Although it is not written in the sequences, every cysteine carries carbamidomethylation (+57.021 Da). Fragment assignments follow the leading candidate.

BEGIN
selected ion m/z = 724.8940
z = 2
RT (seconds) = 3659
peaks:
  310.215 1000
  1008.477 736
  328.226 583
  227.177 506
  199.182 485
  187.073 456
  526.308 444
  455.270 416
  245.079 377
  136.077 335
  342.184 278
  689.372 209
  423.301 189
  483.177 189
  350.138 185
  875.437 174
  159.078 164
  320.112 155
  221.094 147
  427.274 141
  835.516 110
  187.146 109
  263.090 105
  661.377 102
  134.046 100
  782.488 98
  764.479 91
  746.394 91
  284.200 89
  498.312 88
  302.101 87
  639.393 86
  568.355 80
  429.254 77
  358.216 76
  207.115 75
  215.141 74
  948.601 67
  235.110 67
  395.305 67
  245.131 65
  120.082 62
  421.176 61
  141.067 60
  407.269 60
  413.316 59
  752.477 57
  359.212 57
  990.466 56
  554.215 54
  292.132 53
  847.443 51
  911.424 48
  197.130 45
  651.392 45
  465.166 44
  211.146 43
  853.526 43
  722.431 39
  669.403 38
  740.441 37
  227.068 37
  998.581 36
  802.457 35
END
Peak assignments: y1 at 134.046, y2 at 263.090, y3 at 320.112, y4 at 483.177, y5 at 554.215, y8 at 911.424, y9 at 1008.477, b2 at 227.177, b3 at 328.226, b7 at 782.488, y2-H2O at 245.079, y3-H2O at 302.101, y4-H2O at 465.166, y9-H2O at 990.466, b3-H2O at 310.215, b4-H2O at 423.301, b7-H2O at 764.479, b9-H2O at 948.601, a2 at 199.182, internal GE-CO at 159.078, internal GE at 187.073, internal IT-CO at 187.146, internal IT-H2O at 197.130, internal AY-CO at 207.115, internal IP at 211.146, internal IT at 215.141, internal YG at 221.094, internal AY at 235.110, internal PF at 245.131, internal AYG at 292.132, internal PPF at 342.184, internal YGE at 350.138, internal PFL at 358.216, internal AYGE at 421.176, internal PFLA at 429.254, internal IPPF at 455.270, internal PPFLA at 526.308, internal PPFLAY at 689.372, imm F at 120.082, imm Y at 136.077
Peptide matches:
#1 IITIPPFLAYGED | 0.99
Calculated monoisotopic mass: 1447.7599 Da
Share of listed intensity explained: 83%
Bonds covered: 10 of 12
Measured neutral mass: 1447.773 Da
Order not shown by the fragments: P6-F7

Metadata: The sample was taken from Homo sapiens. Ions fragmented via HCD.